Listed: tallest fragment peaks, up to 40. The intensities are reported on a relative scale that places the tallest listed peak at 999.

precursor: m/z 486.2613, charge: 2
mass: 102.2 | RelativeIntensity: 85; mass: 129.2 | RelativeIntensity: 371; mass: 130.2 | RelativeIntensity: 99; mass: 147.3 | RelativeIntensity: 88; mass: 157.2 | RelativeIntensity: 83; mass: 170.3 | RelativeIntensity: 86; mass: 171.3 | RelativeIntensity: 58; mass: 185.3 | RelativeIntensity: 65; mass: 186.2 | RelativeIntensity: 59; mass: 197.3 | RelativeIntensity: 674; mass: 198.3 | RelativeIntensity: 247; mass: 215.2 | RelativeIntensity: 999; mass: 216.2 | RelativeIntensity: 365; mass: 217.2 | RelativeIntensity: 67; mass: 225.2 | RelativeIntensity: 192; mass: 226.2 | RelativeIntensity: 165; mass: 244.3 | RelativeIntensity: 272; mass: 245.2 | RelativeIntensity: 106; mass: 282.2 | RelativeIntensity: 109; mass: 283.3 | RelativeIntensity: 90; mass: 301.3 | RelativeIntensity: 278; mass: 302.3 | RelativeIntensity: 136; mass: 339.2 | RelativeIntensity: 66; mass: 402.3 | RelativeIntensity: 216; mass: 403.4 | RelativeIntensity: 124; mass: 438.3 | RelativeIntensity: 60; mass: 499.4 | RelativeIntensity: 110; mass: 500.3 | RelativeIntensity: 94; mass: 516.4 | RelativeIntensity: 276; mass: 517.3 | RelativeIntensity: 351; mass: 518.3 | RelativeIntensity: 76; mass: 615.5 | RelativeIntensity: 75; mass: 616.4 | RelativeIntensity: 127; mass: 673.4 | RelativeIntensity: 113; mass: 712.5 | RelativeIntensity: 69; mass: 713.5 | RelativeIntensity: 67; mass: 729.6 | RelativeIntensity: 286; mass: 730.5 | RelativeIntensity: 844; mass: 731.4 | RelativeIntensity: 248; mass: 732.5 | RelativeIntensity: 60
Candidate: EIGGVNTGPK (0.99)
PTMs: none | Elemental formula: C41H70N12O15 | Calculated monoisotopic mass: 970.5084 Da | Mass error: -0.3 ppm | Explained intensity: 45% | Bonds covered: 7 of 9 | Residues the ladder does not order: E1-I2
Ion assignments: 147.3 -> y1; 244.3 -> y2; 301.3 -> y3; 402.3 -> y4; 516.4 -> y5; 615.5 -> y6; 729.6 -> y8; 129.2 -> y1-H2O; 499.4 -> y5-NH3; 712.5 -> y8-NH3; 225.2 -> b2-H2O; 282.2 -> b3-H2O; 339.2 -> b4-H2O; 438.3 -> b5-H2O; 102.2 -> a1; 215.2 -> a2

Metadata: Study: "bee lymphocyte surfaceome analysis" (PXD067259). Organism of origin: Apis mellifera. Sample details: material: hemocytes; extract: cell-surface tryptic shaving peptides. Proteolysis was carried out with trypsin. Tandem mass spectra were obtained on Orbitrap Exploris 240 by means of HCD fragmentation. MS2 resolution: low (0.5 m/z tolerance).